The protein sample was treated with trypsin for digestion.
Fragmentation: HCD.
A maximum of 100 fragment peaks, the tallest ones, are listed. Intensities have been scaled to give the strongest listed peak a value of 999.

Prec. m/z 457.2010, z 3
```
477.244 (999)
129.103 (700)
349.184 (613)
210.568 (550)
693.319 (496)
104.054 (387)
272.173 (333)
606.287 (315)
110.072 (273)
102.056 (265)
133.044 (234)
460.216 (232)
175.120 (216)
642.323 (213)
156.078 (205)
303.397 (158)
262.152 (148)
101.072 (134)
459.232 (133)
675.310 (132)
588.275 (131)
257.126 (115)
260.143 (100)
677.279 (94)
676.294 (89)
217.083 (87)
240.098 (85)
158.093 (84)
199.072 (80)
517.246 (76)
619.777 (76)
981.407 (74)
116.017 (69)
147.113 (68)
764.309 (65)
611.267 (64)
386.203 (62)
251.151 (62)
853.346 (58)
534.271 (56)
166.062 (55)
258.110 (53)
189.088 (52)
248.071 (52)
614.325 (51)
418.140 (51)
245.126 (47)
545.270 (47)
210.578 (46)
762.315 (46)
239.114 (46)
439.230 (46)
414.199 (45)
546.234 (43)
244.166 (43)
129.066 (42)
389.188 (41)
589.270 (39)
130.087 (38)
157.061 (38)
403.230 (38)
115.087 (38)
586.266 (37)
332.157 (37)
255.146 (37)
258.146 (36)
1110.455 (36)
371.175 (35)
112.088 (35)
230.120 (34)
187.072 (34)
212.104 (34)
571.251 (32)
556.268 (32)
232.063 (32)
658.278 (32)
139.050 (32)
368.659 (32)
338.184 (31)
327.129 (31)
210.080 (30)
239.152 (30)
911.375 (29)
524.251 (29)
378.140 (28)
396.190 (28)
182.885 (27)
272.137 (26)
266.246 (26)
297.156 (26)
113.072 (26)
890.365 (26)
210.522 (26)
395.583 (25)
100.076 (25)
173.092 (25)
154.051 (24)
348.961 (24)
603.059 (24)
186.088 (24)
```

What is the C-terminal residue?
Arginine, R.

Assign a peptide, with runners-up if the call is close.
  MKEGAC[+57.0215]SEQSSR | 99%

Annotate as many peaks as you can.
y1: 175.120
y2: 262.152
y3: 349.184
y4: 477.244
y5: 606.287
y6: 693.319
y7: 853.346
y9: 981.407
y10: 1110.455
y11++: 619.777
b2: 260.143
b3: 389.188
b5: 517.246
b6: 677.279
b7: 764.309
y1-NH3: 158.093
y2-NH3: 245.126
y3-NH3: 332.157
y4-H2O: 459.232
y4-NH3: 460.216
y4-H2O++: 230.120
y5-H2O: 588.275
y6-H2O: 675.310
y6-NH3: 676.294
y11-NH3++: 611.267
b3-H2O: 371.175
int(GA): 129.066
int(EG): 187.072
int(SE-CO): 189.088
int(SE-H2O): 199.072
int(SE): 217.083
int(EQ-H2O): 240.098
int(C[+57.0215]S): 248.071
int(EQ): 258.110
int(KE): 258.146
int(KEGA): 386.203
int(EGAC[+57.0215]): 418.140
Q immonium: 101.072
E immonium: 102.056
M immonium: 104.054
R-NH3 immonium: 112.088
C(cam) immonium: 133.044

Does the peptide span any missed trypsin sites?
The count is 1, after K2.

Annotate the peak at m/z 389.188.
Assignment for m/z 389.188: b3, i.e. the first 3 residues (MKE), charge 1+.

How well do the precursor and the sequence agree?
+3.6 ppm, based on a calculated m/z of 457.1993.

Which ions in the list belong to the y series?
y1, y2, y3, y4, y5, y6, y7, y9, y10 and y11.